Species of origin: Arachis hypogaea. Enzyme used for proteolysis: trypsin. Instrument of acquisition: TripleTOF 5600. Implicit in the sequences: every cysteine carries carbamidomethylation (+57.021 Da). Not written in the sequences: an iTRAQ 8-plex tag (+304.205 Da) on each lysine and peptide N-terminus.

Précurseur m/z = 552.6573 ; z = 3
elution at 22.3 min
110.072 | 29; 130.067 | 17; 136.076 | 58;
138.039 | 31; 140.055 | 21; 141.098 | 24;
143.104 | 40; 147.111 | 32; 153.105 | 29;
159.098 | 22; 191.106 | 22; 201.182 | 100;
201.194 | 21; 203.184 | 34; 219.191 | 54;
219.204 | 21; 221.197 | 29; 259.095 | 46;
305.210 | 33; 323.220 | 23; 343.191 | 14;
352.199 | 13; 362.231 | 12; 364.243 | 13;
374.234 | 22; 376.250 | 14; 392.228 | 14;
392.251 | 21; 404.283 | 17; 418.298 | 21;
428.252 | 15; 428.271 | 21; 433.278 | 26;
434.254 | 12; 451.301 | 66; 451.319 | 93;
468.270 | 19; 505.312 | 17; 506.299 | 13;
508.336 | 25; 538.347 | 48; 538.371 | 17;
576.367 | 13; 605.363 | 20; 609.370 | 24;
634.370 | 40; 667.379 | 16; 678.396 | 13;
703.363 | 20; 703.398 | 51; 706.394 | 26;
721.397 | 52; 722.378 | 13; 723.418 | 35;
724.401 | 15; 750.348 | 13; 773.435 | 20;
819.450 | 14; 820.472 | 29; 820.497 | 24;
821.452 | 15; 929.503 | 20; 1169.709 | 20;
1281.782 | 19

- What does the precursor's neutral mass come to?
  Multiplying (m/z − 1.00728) by 3 gives a neutral mass of 1654.950 Da.

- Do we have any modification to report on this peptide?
  No reportable modification.

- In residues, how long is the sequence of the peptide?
  Its length is 10 residues.

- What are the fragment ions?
    451.319 y1
  721.397 b4
  703.398 b4-H2O
  538.347 y2
  634.370 b3
  723.418 y4
  305.210 tag ion
  820.472 b5
  706.394 y4-NH3
  392.251 b1
  364.243 a1

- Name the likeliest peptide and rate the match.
  SLESVLNASK (confidence 99%)

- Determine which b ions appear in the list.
  b1, b3, b4 and b5.

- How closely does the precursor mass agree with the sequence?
  Expected m/z 552.6644; deviation -12.9 ppm.

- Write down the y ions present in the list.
  y1, y2 and y4.

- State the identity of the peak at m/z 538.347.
  The signal at m/z 538.347 is annotated y2: the last 2 residues (SK), charge 1+.